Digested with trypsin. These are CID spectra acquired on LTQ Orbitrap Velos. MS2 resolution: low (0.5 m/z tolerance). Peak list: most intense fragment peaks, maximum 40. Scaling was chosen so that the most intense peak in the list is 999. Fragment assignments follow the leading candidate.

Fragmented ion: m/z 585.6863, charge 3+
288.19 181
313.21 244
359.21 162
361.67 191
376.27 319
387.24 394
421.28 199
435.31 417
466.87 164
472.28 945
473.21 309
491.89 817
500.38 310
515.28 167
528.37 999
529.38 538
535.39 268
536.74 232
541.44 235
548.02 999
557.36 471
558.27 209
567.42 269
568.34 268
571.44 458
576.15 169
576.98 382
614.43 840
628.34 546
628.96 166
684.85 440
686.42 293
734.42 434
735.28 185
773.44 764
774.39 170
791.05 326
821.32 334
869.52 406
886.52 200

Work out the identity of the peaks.
288.19 y2 | 500.38 y4 | 571.44 y5 | 686.42 y6 | 773.44 y7 | 886.52 y8 | 614.43 y11 2+ | 528.37 b3 | 313.21 b4 2+ | 869.52 b6 | 491.89 b7 2+ | 535.39 b8 2+ | 628.34 b10 2+ | 684.85 b11 2+ | 734.42 b12 2+ | 791.05 b13 2+ | 387.24 y3 or a2 | 774.39 y7 13C

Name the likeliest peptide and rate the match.
(+229.16)-GQLPPFISDALVLR, probability 0.99

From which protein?
Single-strand DNA endonuclease ASTE1 (Aste1, Q8BIR2), residues 334 to 347.